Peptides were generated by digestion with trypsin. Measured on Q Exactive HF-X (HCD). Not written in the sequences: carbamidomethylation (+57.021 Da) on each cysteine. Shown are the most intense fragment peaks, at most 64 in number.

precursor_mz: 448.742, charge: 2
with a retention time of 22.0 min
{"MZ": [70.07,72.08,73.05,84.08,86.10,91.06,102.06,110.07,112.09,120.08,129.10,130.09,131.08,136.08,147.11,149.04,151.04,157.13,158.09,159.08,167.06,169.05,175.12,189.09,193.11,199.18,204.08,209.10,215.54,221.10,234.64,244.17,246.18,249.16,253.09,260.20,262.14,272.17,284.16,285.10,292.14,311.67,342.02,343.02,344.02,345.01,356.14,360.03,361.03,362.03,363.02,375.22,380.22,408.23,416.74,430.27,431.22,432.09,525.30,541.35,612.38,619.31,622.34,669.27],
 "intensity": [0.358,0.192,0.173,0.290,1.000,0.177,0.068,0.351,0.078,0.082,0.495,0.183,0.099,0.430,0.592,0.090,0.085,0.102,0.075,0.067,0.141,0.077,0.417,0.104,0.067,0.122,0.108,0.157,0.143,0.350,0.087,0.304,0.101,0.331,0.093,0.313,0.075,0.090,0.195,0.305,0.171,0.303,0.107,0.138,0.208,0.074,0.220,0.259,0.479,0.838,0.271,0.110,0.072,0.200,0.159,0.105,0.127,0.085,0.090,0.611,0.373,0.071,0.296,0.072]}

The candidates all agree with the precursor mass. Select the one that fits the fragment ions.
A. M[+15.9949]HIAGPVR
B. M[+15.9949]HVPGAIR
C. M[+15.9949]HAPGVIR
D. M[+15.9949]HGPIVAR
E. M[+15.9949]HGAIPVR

It's C: M[+15.9949]HAPGVIR. The counts of b and y ions that match are 4 for A, 4 for B, 6 for C, 4 for D and 4 for E.

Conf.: very strong
Fragment ions: 70.07 imm P, 72.08 imm V, 86.10 imm L/I, 110.07 imm H, 112.09 imm R-17, 158.09 y1-17, 175.12 y1, 221.10 b2-64, 285.10 b2, 292.14 b3-64, 356.14 b3, 375.22 y7^2+, 416.74 parent-64^2+, 541.35 y5, 612.38 y6